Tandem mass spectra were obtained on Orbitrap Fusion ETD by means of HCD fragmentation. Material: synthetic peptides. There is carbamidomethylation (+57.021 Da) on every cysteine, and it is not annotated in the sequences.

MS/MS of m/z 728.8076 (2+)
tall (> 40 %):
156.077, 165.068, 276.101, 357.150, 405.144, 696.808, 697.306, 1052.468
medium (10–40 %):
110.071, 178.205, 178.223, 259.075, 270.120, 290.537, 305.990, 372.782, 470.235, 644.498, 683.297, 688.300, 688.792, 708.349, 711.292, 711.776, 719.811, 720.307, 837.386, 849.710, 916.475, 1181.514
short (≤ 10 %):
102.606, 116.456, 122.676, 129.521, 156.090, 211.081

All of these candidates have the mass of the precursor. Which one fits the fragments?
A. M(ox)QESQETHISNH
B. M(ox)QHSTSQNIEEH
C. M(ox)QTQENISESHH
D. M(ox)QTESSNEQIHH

Chosen: A (M(ox)QESQETHISNH). In terms of matched b and y ions, the counts are 10 for A, 3 for B, 3 for C and 3 for D.

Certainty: 0.99
Peak assignments: precursor-64^2+ isotope at 697.306 | y1 at 156.077 | y3 at 357.150 | precursor-64^2+ at 696.808 | y9 at 1052.468 | b2 at 276.101 | b3 at 405.144 | y10 at 1181.514 | y4 at 470.235 | y6 at 708.349 | b2-17 at 259.075 | immonium H at 110.071 | y2 at 270.120 | y7 at 837.386 | precursor-18^2+ at 719.811